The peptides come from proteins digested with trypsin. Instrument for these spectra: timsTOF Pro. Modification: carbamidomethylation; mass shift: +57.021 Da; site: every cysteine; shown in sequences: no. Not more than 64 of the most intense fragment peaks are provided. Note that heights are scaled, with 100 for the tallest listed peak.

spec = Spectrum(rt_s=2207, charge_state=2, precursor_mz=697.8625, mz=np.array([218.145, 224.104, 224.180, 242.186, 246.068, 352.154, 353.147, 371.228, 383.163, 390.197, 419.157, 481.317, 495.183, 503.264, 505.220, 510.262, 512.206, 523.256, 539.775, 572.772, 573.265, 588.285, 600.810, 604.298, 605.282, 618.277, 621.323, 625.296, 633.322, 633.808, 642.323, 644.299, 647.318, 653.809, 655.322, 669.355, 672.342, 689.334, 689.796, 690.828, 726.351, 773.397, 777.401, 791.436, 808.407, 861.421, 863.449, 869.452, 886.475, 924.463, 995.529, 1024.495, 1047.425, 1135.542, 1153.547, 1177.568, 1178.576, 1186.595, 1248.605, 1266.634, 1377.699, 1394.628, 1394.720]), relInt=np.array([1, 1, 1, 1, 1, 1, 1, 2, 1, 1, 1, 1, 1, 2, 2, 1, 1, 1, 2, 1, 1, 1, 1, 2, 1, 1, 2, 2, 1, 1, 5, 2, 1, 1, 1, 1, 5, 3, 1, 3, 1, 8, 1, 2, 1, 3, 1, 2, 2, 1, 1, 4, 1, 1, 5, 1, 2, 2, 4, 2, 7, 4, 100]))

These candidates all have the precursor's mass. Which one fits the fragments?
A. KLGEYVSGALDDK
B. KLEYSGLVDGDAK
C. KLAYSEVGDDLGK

B, i.e. KLEYSGLVDGDAK. Count of matched b and y ions: 6 for A, 15 for B and 7 for C.

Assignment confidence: confident
Assignments:
| m/z | ion |
|---|---|
| 390.197 | y(4) |
| 505.220 | y(5) |
| 604.298 | y(6) |
| 861.421 | y(9) |
| 1024.495 | y(10) |
| 1153.547 | y(11) |
| 1266.634 | y(12) |
| 633.808 | y(12)^2 |
| 242.186 | b(2) |
| 371.228 | b(3) |
| 621.323 | b(5) |
| 791.436 | b(7) |
| 503.264 | b(9)^2 |
| 1177.568 | b(11) |
| 1248.605 | b(12) |
| 1135.542 | y(11)-H2O |
| 625.296 | y(12)-NH3^2 |
| 224.180 | b(2)-H2O |
| 523.256 | b(10)-NH3^2 |
| 1394.720 | prec |
| 1178.576 | b(11)+i |